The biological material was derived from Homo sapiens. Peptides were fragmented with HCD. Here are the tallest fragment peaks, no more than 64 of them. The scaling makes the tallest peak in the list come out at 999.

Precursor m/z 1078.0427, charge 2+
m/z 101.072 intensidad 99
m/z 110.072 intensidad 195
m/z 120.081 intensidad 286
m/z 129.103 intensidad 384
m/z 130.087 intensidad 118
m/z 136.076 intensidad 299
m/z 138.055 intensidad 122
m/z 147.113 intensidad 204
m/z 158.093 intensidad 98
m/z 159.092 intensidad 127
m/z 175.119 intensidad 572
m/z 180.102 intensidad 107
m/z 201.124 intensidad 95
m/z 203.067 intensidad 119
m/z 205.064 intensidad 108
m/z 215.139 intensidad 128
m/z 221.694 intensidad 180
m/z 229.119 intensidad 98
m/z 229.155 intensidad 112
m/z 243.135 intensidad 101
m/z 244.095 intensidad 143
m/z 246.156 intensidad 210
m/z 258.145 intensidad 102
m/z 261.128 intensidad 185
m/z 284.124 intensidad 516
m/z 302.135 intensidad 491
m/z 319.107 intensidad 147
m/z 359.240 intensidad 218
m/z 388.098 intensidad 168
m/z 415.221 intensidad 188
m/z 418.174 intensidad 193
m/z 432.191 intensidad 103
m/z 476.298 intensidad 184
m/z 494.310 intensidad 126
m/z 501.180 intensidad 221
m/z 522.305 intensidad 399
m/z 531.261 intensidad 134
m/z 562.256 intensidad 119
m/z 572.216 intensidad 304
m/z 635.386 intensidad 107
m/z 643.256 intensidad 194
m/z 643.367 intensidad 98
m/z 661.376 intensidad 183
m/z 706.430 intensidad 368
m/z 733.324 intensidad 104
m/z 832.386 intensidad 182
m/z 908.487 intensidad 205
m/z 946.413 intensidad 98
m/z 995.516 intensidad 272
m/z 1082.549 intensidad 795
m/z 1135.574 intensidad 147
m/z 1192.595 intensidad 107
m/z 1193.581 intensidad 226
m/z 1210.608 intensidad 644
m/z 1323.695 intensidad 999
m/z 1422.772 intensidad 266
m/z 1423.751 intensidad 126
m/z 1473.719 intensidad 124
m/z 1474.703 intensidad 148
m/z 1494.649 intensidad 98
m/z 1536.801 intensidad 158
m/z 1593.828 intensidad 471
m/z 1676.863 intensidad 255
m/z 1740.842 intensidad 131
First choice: DSVIM[Oxidation]GNVLQSSSDAIYLAR (secure)
Formula: C91H151N25O33S | Calculated mass: 2154.0627 Da | Mass error: +3.8 ppm | Explained intensity: 66% | Bond coverage: 17 of 19 | Stretches of unproven order: D1-S2, S13-D14
Fragment matches: {"y1": 175.119, "y2": 246.156, "y3": 359.240, "y4": 522.305, "y5": 635.386, "y6": 706.430, "y8": 908.487, "y9": 995.516, "y10": 1082.549, "y11": 1210.608, "y12": 1323.695, "y13": 1422.772, "y14": 1536.801, "y15": 1593.828, "y16": 1740.842, "b2": 203.067, "b3": 302.135, "b4": 415.221, "b5": 562.256, "b7": 733.324, "b8": 832.386, "y1-NH3": 158.093, "y11-H2O": 1192.595, "y11-NH3": 1193.581, "y16-CH4SO": 1676.863, "b3-H2O": 284.124, "int M[Oxidation]G": 205.064, "int IM[Oxidation]": 261.128, "int M[Oxidation]GN": 319.107, "int M[Oxidation]GNV": 418.174, "int IM[Oxidation]GN": 432.191, "immonium Q": 101.072, "immonium Y": 136.076}